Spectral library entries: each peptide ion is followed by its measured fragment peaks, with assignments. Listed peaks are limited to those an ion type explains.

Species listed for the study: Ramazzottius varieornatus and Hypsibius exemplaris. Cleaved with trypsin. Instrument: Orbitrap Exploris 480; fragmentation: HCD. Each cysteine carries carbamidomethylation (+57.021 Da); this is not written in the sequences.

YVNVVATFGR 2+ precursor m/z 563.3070
120.081 56 immonium F
136.076 779 immonium Y
186.124 212 int(VN-CO)
214.119 156 int(VN)
215.115 57 y2-NH3
235.144 662 a2
263.138 253 b2
313.189 55 int(VNV)
377.183 392 b3
476.250 58 b4
480.258 155 y4
551.295 525 y5
650.364 779 y6
749.431 188 y7
846.447 67 y8-NH3
863.473 999 y8
P(correct): 99%

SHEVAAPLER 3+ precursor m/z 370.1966
175.120 292 y1
225.097 282 b2
257.653 763 y4^2
287.135 63 y2-NH3
304.161 218 y2
340.190 56 int(PLE)
354.142 439 b3
417.247 570 y3
453.209 447 b4
497.273 69 y4-NH3
514.300 999 y4
524.246 481 b5
577.273 58 b6-H2O
585.336 68 y5
595.281 130 b6
P(correct): 99%

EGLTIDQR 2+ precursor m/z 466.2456
102.055 111 a1
169.061 133 b2-H2O
175.119 76 y1
187.072 216 b2
187.144 146 int(LT-CO)
197.127 48 int(LT-H2O)
215.140 132 int(LT)
282.145 57 b3-H2O
286.151 61 y2-NH3
300.155 37 b3
303.178 999 y2
383.192 224 b4-H2O
418.205 571 y3
531.288 343 y4
632.336 647 y5
745.429 67 y6
802.445 102 y7
P(correct): 99%